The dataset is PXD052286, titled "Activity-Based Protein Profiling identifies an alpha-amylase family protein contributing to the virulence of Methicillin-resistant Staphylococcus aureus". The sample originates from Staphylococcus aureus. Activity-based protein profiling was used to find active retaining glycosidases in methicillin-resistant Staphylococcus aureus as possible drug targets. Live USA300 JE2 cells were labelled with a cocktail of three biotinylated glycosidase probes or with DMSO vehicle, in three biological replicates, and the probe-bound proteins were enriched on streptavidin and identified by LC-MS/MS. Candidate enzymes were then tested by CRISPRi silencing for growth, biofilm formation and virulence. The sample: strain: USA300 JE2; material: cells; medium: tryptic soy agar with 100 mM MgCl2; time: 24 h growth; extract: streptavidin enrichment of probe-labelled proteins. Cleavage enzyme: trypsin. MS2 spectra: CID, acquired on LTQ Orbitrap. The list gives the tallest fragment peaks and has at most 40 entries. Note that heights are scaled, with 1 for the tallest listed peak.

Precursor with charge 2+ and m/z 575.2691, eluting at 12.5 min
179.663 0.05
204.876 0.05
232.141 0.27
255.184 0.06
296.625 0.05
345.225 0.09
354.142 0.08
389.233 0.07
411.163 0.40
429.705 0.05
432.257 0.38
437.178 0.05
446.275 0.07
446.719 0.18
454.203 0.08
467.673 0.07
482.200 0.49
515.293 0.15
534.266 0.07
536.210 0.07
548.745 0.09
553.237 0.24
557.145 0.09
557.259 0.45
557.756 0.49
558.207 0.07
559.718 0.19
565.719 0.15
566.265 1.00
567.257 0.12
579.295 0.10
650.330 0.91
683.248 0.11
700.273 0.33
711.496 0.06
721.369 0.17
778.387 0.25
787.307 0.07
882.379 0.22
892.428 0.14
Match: EQNGAAM[+15.9949]SLGR
Probability: 99%
Alternative assignments: none close
PTMs: oxidation on M7 | Molecular formula: C44H76N16O18S | Theoretical neutral mass: 1148.5244 Da | Matched intensity: 65% | Backbone bonds with an ion: 8 of 10 | Protein match: Formate acetyltransferase (pflB, Q99WZ7) | Location: 264-274 | Taxon: Staphylococcus aureus | Neutral mass: 1148.524 Da | Stretches of unproven order: E1-Q2, G10-R11
Peaks accounted for: {"232.141": "y2", "345.225": "y3", "354.142": "b3-18", "411.163": "b4-18", "432.257": "y4", "446.719": "y9^2", "482.200": "b5-18", "515.293": "y5-64", "553.237": "b6-18", "566.265": "prec-18^2", "579.295": "y5", "650.330": "y6", "700.273": "b7-18", "721.369": "y7", "778.387": "y8", "787.307": "b8-18", "892.428": "y9"}